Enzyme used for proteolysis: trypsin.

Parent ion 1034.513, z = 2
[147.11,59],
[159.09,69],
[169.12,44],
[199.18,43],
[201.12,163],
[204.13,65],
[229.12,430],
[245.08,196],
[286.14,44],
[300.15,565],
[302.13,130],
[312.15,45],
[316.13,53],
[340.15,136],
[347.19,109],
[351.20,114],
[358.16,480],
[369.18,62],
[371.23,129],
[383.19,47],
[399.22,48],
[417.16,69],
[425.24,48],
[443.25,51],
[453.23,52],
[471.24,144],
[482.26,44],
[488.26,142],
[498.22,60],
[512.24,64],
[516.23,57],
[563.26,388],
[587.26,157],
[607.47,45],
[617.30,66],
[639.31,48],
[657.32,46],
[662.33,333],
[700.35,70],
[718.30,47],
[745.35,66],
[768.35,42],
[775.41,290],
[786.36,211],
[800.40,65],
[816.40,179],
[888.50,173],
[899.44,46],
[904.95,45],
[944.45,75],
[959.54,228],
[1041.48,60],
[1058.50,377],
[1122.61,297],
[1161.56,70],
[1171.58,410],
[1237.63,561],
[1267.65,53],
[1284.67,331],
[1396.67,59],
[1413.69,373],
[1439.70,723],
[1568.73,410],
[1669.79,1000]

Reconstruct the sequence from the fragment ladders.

Since the precursor at m/z 1034.513 has charge 2+, its neutral mass is 2067.011 Da.

y series, read from the C-terminus, starting from water plus a proton (19.018):
y1 147.11: +128.09 = K
y3 347.19: +200.08 = possibly A + E, or C + P (order not shown)
y5 563.26: +216.07 = possibly D + T, or E + S (order not shown)
y6 662.33: +99.07 = V
y7 775.41: +113.08 = L/I
y8 888.50: +113.09 = L/I
y9 959.54: +71.04 = A
y10 1122.61: +163.07 = Y
y11 1237.63: +115.02 = D
y13 1439.70: +202.07 = possibly A + M, or C + V, or D + S (order not shown)
y14 1568.73: +129.03 = E
y15 1669.79: +101.06 = T
Interval from the last y ion to the full peptide (MH+): 398.23 = an unassigned stretch

b series, N-terminal end first, starting from the mass of a proton (1.007):
b2 229.12: +228.11 = possibly D + L/I, or E + V, or M + P (order not shown)
b3 300.15: +71.03 = A
b4 399.22: +99.07 = V
b? 700.35: +301.13 = an unassigned stretch

Given the precursor mass, the b ion at 700.35 and the y ion at 1439.70 break bonds that are 71.02 apart: A
Given the precursor mass, the b ion at 700.35 and the y ion at 1237.63 break bonds that are 131.05 apart: M

Partial sequence: [228.11 Da]AVTEAMDYALLV[216.07 Da][200.08 Da]K. I and L are not distinguished.

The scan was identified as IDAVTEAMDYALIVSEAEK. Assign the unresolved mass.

The gap of 228.11 is ID, calculated 228.111.
The gap of 216.07 is SE, calculated 216.075.
The gap of 200.08 is AE, calculated 200.080.
Whole peptide: calculated 2067.008 Da, measured 2067.011.

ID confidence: confident
Labelled peaks:
1669.79: y15+
1439.70: y13+
300.15: b3+
1237.63: y11+
229.12: b2+
1568.73: y14+
563.26: y5+
662.33: y6+
1122.61: y10+
775.41: y7+
959.54: y9+
888.50: y8+
201.12: a2+
302.13: TEA internal
371.23: a4+
347.19: y3+
700.35: b7+
417.16: SEAE internal
147.11: y1+
399.22: b4+
286.14: DAV internal
482.26: b5-H2O+